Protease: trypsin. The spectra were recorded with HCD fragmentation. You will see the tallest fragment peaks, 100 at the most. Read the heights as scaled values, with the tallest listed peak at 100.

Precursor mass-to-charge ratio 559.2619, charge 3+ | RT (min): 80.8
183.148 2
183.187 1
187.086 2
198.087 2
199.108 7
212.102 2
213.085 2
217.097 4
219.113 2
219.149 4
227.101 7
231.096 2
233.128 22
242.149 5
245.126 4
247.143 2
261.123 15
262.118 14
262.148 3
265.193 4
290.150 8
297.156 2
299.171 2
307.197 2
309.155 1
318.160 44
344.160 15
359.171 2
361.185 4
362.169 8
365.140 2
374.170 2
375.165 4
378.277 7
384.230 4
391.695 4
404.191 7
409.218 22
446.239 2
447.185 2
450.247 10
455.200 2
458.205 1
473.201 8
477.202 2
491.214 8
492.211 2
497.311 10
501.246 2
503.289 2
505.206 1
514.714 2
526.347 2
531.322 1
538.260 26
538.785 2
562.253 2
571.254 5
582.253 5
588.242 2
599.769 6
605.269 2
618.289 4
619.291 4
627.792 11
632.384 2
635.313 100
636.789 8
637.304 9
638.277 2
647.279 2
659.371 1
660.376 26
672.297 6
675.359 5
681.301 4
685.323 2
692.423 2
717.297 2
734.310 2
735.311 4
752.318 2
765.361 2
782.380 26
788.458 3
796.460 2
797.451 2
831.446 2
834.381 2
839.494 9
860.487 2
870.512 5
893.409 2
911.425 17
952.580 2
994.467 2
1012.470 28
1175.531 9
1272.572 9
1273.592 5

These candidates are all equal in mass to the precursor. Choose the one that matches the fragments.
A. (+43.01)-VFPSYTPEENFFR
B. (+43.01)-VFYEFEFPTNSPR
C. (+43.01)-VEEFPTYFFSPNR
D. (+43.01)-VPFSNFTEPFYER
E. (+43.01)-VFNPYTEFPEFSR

E, i.e. (+43.01)-VFNPYTEFPEFSR.

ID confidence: firm, 99%
Annotated peaks: y2 at 262.148, y3 at 409.218, y4 at 538.260, y5 at 635.313, y5^2 at 318.160, y6 at 782.380, y6^2 at 391.695, y7 at 911.425, y8 at 1012.470, y9 at 1175.531, y10 at 1272.572, y10^2 at 636.789, b2 at 290.150, b3 at 404.191, b4 at 501.246, b6 at 765.361, y2-NH3 at 245.126, y4-NH3^2 at 261.123, y5-NH3 at 618.289, y5-H2O^2 at 309.155, y7-H2O at 893.409, y8-H2O at 994.467, y10-H2O^2 at 627.792, b5-NH3 at 647.279, internal-PE-CO at 199.108, internal-NP at 212.102, internal-TE-H2O at 213.085, internal-PE at 227.101, internal-TE at 231.096, internal-FN at 262.118, internal-PYT-H2O at 344.160, internal-FNP at 359.171, internal-PYT at 362.169, internal-EFP at 374.170, internal-NPY at 375.165, internal-PYTE at 491.214, internal-PYTEF at 638.277